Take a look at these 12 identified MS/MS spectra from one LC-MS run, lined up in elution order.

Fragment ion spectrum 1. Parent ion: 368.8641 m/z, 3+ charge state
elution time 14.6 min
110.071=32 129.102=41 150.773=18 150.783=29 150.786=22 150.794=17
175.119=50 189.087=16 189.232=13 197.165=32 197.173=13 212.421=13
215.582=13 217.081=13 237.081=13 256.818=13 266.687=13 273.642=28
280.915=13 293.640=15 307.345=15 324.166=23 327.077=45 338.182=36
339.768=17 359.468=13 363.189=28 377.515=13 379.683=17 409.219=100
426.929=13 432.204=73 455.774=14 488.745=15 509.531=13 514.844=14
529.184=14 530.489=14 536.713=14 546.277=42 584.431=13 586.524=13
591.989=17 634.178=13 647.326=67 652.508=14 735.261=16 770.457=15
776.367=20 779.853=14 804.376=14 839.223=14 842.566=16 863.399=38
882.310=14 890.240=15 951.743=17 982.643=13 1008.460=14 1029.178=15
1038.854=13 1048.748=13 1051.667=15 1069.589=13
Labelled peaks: 175.12 y1 +R, 338.18 y2 +Y, 409.22 y3 +A, 546.28 y4 +H, 273.64 y4²⁺, 647.33 y5 +T, 324.17 y5²⁺, 776.37 y6 +E, 863.40 y7 +S, 432.20 y7²⁺, 488.75 y8²⁺ +I, 379.68 y6-H2O²⁺, 363.19 prec-NH3³⁺, 189.09 int(SE-CO), 217.08 int(SE), 110.07 immonium H
Top candidate: KISETHAYR [99%]

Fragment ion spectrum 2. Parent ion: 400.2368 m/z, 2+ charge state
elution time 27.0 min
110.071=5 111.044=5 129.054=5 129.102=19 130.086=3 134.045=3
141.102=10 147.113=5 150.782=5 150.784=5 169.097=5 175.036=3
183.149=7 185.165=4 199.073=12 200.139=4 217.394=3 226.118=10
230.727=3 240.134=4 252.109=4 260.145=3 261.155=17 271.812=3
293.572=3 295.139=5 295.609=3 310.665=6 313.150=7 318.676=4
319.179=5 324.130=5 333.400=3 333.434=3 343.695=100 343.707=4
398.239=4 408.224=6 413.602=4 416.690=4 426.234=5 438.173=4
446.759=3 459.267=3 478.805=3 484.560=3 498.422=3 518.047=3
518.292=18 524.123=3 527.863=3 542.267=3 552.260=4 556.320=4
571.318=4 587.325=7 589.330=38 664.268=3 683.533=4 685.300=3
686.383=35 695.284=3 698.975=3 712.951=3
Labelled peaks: 147.11 y1 +K, 261.16 y2 +N, 518.29 y5 +GSI, 589.33 y6 +A, 686.38 y7 +P, 343.70 y7²⁺, 426.23 b5, 129.10 y1-H2O, 130.09 y1-NH3, 571.32 y6-H2O, 408.22 b5-H2O, 183.15 a2, 398.24 a5, 141.10 int(PA-CO), 169.10 int(PA), 226.12 int(PAG), 313.15 int(PAGS)
Top candidate: IPAGSINK [99%]

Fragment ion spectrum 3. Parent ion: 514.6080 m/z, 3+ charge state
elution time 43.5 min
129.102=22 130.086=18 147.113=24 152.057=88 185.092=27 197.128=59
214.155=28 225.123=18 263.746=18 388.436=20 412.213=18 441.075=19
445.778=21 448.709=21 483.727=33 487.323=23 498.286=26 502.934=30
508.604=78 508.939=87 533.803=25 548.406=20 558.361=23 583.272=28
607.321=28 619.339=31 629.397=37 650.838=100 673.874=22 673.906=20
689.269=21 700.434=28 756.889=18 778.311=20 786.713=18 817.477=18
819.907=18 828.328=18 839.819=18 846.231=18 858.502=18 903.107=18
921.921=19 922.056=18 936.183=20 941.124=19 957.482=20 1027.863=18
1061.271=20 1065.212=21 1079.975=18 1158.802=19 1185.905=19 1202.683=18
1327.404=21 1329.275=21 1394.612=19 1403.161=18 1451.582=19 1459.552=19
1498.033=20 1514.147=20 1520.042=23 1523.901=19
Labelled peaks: 147.11 y1 +K, 487.32 y4 +QLV, 558.36 y5 +A, 629.40 y6 +A, 700.43 y7 +A, 858.50 y9 +GT, 498.29 y10²⁺ +H, 533.80 y11²⁺ +A, 607.32 y12²⁺ +M(ox), 650.84 y13²⁺ +S, 129.10 y1-H2O, 130.09 y1-NH3, 225.12 b2-NH3, 483.73 b10-H2O²⁺, 583.27 b12-H2O²⁺, 214.16 a2, 508.60 prec-H2O³⁺, 508.94 prec-H2O³⁺ M+1
Top candidate: QLSM(ox)AHGTAAAQLVK [99%]

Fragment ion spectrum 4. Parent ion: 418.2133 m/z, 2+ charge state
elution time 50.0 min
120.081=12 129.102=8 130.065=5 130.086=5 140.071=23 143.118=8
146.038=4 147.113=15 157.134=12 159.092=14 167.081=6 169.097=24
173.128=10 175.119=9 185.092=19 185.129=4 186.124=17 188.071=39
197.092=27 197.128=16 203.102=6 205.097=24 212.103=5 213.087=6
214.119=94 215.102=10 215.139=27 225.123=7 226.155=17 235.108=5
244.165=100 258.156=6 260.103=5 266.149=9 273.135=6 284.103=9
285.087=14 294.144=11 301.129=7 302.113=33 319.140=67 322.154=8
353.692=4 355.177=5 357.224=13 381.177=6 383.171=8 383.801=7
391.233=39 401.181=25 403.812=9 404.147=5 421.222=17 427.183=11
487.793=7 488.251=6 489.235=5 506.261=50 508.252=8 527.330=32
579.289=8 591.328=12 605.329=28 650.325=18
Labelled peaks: 147.11 y1 +K, 244.17 y2 +P, 391.23 y3 +F, 506.26 y4 +D, 605.33 y5 +V, 353.69 y6²⁺ +T, 129.10 y1-H2O, 130.09 y1-NH3, 226.16 y2-H2O, 488.25 y4-H2O, 489.24 y4-NH3, 213.09 b2-H2O, 427.18 b4-H2O, 203.10 a2, 120.08 immonium F
Top candidate: ETVDFPK [99%]

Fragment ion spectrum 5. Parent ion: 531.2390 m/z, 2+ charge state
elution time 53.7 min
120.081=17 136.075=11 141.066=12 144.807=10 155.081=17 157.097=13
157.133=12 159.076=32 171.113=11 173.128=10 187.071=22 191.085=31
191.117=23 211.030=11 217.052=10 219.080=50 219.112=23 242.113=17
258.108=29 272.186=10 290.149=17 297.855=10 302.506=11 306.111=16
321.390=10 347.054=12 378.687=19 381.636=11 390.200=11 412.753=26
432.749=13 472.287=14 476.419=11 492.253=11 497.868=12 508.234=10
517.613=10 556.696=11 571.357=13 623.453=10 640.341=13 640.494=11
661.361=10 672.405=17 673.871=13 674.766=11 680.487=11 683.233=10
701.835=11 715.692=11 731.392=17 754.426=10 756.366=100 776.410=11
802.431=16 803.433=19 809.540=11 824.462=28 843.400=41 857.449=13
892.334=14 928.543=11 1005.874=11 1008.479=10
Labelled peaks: 756.37 y6, 378.69 y6²⁺, 843.40 y7 +S, 219.08 b2 +M(ox)A, 306.11 b3 +S, 155.08 b2-CH4SO, 242.11 b3-CH4SO, 191.09 a2, 120.08 immonium F, 136.08 immonium Y
Top candidate: M(ox)ASPSSYFR [90%]

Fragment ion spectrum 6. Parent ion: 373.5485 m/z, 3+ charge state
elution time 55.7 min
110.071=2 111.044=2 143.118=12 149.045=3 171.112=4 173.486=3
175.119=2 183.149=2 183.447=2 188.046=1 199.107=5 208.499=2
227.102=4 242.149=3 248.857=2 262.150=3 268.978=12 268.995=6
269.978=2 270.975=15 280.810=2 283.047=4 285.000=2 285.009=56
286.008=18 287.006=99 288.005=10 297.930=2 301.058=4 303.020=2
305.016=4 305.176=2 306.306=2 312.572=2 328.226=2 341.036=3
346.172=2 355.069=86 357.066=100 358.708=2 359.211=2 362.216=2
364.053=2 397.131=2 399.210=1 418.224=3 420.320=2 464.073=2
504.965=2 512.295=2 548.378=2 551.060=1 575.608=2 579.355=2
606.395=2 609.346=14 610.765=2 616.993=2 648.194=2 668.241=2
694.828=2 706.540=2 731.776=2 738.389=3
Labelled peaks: 175.12 y1 +R, 262.15 y2 +S, 399.21 y3 +H, 512.30 y4 +L, 609.35 y5 +P, 305.18 y5²⁺, 738.39 y6 +E, 418.22 y7²⁺ +P, 171.11 b2 +AV, 143.12 a2, 110.07 immonium H
Top candidate: AVLPEPLHSR [90%]

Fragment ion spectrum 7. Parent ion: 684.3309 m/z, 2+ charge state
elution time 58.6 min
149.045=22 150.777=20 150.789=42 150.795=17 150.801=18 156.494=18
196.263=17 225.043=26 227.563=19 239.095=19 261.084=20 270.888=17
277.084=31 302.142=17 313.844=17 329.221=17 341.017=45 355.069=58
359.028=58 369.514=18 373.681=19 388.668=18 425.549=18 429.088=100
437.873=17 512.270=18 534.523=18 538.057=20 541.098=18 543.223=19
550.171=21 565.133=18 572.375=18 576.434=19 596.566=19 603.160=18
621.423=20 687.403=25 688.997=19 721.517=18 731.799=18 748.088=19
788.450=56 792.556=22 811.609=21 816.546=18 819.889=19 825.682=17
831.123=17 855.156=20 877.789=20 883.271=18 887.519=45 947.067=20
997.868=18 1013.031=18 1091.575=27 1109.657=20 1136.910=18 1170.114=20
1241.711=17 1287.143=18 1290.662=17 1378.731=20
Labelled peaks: 572.38 y5, 687.40 y6 +D, 788.45 y7 +T, 887.52 y8 +V, 1091.58 y10 +GM(ox), 277.08 b2 +M(ox)E
Top candidate: M(ox)EGM(ox)VTDLQLAK [90%]

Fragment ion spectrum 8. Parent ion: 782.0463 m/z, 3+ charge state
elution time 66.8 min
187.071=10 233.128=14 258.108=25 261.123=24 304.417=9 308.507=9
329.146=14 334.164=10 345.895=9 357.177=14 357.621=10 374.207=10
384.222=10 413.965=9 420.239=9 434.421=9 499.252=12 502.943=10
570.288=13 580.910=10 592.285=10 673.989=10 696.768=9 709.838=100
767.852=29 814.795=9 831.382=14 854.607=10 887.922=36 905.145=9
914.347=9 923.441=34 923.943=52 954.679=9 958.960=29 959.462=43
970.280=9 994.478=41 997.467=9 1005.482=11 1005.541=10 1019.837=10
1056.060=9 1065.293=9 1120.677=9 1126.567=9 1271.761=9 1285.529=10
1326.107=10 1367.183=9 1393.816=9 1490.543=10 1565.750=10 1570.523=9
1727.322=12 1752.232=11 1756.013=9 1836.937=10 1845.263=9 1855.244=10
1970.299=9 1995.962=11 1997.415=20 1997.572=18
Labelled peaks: 709.84 y13²⁺, 831.38 y15²⁺ +QD, 887.92 y16²⁺ +L, 923.44 y17²⁺ +A, 958.96 y18²⁺ +A, 994.48 y19²⁺ +A, 187.07 b2 +AD, 258.11 b3 +A, 357.18 b4 +V, 499.25 b6 +AA, 570.29 b7 +A, 384.22 int(AALQ), 923.94 y17²⁺ M+1, 959.46 y18²⁺ M+1
Top candidate: ADAVAAALQDPSATSDRTEMPAR [90%]

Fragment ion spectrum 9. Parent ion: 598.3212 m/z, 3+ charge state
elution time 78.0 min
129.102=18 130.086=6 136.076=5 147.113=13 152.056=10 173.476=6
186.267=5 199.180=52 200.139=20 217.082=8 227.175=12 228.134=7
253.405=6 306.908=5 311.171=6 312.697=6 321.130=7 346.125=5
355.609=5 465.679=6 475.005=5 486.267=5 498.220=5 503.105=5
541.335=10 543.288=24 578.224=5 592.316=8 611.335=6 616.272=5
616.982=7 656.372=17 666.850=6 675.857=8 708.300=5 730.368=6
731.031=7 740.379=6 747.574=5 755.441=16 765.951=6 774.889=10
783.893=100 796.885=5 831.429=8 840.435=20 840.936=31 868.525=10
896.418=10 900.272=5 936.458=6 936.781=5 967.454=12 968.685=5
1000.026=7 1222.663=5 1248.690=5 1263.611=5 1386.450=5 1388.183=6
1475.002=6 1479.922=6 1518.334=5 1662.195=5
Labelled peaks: 147.11 y1 +K, 611.34 y10²⁺, 675.86 y11²⁺ +E, 740.38 y12²⁺ +E, 783.89 y13²⁺ +S, 840.44 y14²⁺ +L, 227.18 b2 +IL, 129.10 y1-H2O, 130.09 y1-NH3, 666.85 y11-H2O²⁺, 774.89 y13-H2O²⁺, 831.43 y14-H2O²⁺, 199.18 a2, 592.32 prec-H2O³⁺, 346.13 int(SEE), 840.94 y14²⁺ M+1
Top candidate: ILSEEFGWDKEIAKK [90%]

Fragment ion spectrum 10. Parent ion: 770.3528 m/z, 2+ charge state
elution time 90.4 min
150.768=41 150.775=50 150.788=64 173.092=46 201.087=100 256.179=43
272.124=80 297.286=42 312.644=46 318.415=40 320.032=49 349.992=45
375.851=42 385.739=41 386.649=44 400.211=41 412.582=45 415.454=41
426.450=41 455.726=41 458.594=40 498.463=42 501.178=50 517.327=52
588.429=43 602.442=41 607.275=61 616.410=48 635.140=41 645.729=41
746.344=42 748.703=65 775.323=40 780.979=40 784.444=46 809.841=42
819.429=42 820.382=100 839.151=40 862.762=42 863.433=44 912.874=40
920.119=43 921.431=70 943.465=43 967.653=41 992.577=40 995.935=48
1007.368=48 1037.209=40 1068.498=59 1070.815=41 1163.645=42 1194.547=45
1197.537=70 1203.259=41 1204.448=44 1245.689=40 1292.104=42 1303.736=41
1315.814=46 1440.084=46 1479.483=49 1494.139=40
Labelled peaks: 820.38 y7, 921.43 y8 +T, 1068.50 y9 +F, 1197.54 y10 +E, 201.09 b2 +AE, 272.12 b3 +A, 173.09 a2
Top candidate: AEAAEFTGLSDWDK [90%]

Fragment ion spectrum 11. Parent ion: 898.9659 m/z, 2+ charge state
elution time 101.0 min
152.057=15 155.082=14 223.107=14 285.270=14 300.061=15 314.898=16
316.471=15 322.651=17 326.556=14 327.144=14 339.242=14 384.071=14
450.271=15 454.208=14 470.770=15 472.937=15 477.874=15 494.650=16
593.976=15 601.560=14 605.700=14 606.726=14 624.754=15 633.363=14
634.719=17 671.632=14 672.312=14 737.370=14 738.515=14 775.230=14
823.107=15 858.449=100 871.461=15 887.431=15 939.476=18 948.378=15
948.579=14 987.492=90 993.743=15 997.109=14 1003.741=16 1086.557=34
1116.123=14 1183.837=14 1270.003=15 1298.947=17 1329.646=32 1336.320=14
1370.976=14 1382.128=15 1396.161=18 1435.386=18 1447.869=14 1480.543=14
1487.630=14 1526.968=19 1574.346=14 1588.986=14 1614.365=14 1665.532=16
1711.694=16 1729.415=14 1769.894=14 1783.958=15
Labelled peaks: 858.45 y8, 987.49 y9 +E, 1086.56 y10 +V, 1329.65 y12 +DQ, 155.08 b2 +GP, 939.48 b9, 450.27 b5-H2O
Top candidate: GPISIDQVEPAAAIMER [90%]

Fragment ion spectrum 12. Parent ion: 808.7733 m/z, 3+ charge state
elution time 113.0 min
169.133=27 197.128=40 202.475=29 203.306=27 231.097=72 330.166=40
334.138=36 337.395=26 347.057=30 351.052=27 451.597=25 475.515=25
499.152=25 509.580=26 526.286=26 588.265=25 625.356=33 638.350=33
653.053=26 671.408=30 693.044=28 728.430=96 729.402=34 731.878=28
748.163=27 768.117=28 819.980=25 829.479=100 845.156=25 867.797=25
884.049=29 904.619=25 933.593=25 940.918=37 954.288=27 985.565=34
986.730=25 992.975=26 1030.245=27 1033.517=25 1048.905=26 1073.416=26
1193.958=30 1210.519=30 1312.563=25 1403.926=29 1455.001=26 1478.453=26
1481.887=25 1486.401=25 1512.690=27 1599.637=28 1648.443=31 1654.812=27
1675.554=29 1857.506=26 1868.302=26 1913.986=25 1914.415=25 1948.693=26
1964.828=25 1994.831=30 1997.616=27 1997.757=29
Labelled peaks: 671.41 y7, 728.43 y8 +G, 829.48 y9 +T, 985.57 y11 +GV, 729.40 y15²⁺, 231.10 b2 +TE, 330.17 b3 +V, 526.29 b5 +PV, 625.36 b6 +V, 334.14 int(FEG), 638.35 int(PVVQVD)
Top candidate: TEVPVVQVDPVFEGVTGGPGSLIK [90%]

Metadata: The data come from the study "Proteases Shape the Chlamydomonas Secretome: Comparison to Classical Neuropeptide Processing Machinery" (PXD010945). Organism: Chlamydomonas reinhardtii. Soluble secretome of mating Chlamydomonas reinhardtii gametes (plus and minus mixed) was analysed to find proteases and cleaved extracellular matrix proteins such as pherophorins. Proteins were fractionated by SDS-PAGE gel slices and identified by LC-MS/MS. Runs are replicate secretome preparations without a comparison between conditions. Experimental condition: material: soluble secretome of mating gametes; extract: SDS-PAGE gel slice, tryptic digest. Proteins were proteolysed with trypsin. The peptides were measured on Orbitrap Fusion.